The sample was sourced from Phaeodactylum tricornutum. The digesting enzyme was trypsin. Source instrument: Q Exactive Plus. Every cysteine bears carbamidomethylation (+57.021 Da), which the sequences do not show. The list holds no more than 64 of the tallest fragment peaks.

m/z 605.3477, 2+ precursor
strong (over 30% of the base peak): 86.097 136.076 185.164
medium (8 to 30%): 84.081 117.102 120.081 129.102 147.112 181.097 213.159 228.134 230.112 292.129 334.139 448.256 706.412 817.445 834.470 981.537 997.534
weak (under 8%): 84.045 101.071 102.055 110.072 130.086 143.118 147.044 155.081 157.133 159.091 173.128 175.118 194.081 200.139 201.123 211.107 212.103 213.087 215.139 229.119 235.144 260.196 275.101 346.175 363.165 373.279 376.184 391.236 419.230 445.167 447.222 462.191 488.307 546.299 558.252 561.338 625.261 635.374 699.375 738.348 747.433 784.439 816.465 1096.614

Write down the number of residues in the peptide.
It contains 10 residues.

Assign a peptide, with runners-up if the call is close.
IVYQAFDIIK (secure)

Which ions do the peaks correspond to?
y(1) 147.11
y(2) 260.20
y(3) 373.28
y(4) 488.31
y(5) 635.37
y(6) 706.41
y(7) 834.47
y(8) 997.53
b(2) 213.16
y(1)-H2O 129.10
y(1)-NH3 130.09
y(7)-H2O 816.47
y(7)-NH3 817.45
a(2) 185.16
internal-DI-CO 201.12
internal-DI 229.12
internal-YQ 292.13
internal-AFD 334.14
internal-YQA 363.17
internal-FDI 376.18
internal-AFDI 447.22
imm Q-NH3 84.05
imm K-NH3 84.08
imm L/I 86.10
imm Q 101.07
imm F 120.08
imm Y 136.08